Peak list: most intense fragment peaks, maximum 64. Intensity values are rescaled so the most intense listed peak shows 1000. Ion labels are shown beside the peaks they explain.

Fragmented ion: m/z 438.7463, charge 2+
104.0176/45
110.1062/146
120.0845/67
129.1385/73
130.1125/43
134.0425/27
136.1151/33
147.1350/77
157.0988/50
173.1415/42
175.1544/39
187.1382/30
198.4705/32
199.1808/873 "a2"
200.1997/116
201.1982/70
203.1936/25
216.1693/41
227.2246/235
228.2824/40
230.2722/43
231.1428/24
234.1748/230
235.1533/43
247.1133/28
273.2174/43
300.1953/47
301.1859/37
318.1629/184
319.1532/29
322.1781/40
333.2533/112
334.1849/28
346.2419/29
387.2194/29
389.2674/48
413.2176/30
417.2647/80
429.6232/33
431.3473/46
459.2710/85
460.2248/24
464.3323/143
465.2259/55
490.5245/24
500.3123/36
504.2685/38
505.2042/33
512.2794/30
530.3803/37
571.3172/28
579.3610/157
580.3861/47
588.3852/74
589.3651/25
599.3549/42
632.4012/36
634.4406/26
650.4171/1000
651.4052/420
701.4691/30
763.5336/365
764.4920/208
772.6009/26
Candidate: LLADMVSK
Match probability: 0.60
Lower-ranked matches: nothing close
Precursor neutral mass: 875.478 Da

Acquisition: Conditions of this sample: run type: standard. Fragmentation was carried out by HCD. Sample: chemically synthesised peptides.